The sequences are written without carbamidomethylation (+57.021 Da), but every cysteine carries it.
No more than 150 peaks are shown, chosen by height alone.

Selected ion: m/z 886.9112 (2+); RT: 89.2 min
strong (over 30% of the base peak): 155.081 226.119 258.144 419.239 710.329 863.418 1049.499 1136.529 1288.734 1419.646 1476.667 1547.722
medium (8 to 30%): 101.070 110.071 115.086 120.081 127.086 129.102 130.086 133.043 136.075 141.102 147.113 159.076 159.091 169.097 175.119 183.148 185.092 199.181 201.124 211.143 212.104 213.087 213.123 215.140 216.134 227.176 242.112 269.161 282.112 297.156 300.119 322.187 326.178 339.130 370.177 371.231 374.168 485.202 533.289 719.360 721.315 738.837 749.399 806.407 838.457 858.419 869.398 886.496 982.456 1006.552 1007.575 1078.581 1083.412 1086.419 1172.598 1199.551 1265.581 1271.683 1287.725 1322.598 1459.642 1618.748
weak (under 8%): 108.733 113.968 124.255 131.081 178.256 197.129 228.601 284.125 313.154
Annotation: 120.08 F immonium, 127.09 a2, 141.10 int PA-CO, 155.08 b2, 159.09 W immonium, 169.10 int PA, 175.12 y1, 212.10 int NP, 226.12 b3, 269.16 a4, 284.13 int PGE, 297.16 b4, 322.19 y2, 419.24 y3, 533.29 y4, 710.33 y12²⁺, 719.36 y5, 738.84 y13²⁺, 806.41 y6, 863.42 y7, 1049.50 y8, 1136.53 y9, 1265.58 y10, 1322.60 y11, 1419.65 y12, 1459.64 y13-NH3, 1476.67 y13, 1547.72 y14, 1618.75 y15
Interpretation: GPAAGPGESWGSWNPFR, firm, 99%
Modified residues: none
Elemental formula: C81H109N23O23
Precursor error: +0.7 ppm
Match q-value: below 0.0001
Taxon: Toxoplasma gondii
Precursor neutral mass: 1771.808 Da
Residues whose order the peaks leave open: G1-P2
Probably co-isolated: DPSGQPLATFNAIELAK [z=2] - 147.11 y1, 213.09 b2, 300.12 b3, 485.20 b5, 1006.55 y9, 1287.73 y12

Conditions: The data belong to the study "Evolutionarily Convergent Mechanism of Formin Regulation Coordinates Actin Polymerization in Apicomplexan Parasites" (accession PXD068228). Species sampled: Toxoplasma gondii ME49. Digested with trypsin. The data come from Orbitrap Eclipse.